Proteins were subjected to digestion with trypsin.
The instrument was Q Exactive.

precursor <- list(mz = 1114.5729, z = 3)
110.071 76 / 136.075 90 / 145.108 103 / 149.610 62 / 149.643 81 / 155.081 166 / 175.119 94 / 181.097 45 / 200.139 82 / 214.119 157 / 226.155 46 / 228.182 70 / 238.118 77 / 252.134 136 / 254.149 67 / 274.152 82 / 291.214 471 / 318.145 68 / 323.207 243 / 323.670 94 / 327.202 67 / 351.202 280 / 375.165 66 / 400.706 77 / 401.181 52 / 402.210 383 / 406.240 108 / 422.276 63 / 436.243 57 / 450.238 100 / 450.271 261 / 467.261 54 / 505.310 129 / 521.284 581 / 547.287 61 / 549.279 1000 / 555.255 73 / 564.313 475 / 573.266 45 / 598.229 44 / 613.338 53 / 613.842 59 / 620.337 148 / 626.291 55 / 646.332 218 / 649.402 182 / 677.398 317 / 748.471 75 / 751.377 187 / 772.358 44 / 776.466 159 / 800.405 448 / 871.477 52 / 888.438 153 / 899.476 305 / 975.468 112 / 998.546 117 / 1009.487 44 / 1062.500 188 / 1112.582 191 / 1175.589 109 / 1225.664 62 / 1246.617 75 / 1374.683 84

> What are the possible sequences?
[+144.1021]-EAGFPPGVVNIVPGYGPTAGAAISSHMDVDK[+144.1021]
Assignment confidence: secure

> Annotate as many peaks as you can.
110.071 Imm-H; 136.075 Imm-Y; 145.108 intact tag; 155.081 int PG; 214.119 int VN; 252.134 int PPG; 254.149 int PGV; 274.152 b1; 291.214 y1; 318.145 int PGY; 327.202 int VNI; 351.202 int PPGV; 375.165 int PGYG; 402.210 b3; 406.240 y2; 450.271 int PPGVV; 467.261 int PGVVN; 505.310 y3; 521.284 a4; 549.279 b4; 564.313 int PPGVVN; 573.266 int PGYGPT; 620.337 y4; 646.332 b5; 751.377 y5; 800.405 b7; 871.477 a8; 888.438 y6; 899.476 b8; 975.468 y7; 998.546 b9; 1009.487 y19++; 1062.500 y8; 1112.582 b10; 1175.589 y9; 1225.664 b11; 1246.617 y10; 1374.683 y12

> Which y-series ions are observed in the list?
y1, y2, y3, y4, y5, y6, y7, y8, y9, y10, y12 and y19.

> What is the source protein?
Aldehyde dehydrogenase 1A1 (Aldh1a1, P24549), residues 211 to 241.

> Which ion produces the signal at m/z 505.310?
The signal at m/z 505.310 is annotated y3: the last 3 residues (VDK), charge 1+.